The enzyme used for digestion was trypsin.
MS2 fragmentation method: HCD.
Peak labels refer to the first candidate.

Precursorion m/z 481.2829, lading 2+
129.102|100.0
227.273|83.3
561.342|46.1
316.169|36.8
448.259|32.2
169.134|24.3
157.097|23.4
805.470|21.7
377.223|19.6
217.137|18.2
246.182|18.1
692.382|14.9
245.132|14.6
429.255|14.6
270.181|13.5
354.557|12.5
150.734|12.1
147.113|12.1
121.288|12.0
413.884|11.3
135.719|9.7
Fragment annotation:
| m/z | ion |
|---|---|
| 147.113 | y1 |
| 246.182 | y2 |
| 377.223 | y3 |
| 448.259 | y4 |
| 561.342 | y5 |
| 692.382 | y6 |
| 805.470 | y7 |
| 157.097 | b2 |
| 270.181 | b3 |
| 129.102 | a2 |
| 217.137 | int LM-28 |
| 245.132 | int LM |
| 316.169 | int MIA |
| 429.255 | int LMIA |
Best match: GVLMIAMVK - 99%
Formula: C43H80N10O10S2
Precursor error: +1.3 ppm
Explained intensity: 70%
Precursor neutral mass: 960.551 Da